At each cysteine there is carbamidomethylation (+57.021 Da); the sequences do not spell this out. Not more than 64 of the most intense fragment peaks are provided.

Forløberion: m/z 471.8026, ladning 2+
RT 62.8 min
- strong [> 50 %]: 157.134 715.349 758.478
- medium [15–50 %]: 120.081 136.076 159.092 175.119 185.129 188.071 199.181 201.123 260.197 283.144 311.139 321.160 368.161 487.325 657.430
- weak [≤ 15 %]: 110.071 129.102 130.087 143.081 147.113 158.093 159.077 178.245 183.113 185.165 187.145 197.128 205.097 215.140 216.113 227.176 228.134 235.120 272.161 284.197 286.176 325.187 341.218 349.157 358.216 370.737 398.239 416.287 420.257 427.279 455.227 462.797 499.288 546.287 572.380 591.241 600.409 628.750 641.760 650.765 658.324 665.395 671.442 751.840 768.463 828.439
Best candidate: ALTGLAGVLK (secure, 99%)
Elemental formula: C43H79N11O12
Monoisotopic mass: 941.5910 Da
Error: -0.3 ppm
Matched intensity: 42%
Cleavages seen: 7 of 9
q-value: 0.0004
Observed mass: 941.591 Da
Matched peaks: {"147.113": "y1", "260.197": "y2", "416.287": "y4", "487.325": "y5", "600.409": "y6", "657.430": "y7", "758.478": "y8", "185.129": "b2", "286.176": "b3", "129.102": "y1-18", "130.087": "y1-17", "370.737": "y8-18(2+)", "427.279": "y9-18(2+)", "325.187": "b4-18", "665.395": "b8-18", "157.134": "a2", "462.797": "p-18(2+)", "228.134": "int(AGV)", "272.161": "int(LTG)", "341.218": "int(LAGV)"}

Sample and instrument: This sample is of Moorella thermoacetica ATCC 39073 origin. Sample details: strain: ATCC 39073. The digestion used trypsin. Fragmentation by HCD; spectra measured on Orbitrap Fusion Lumos.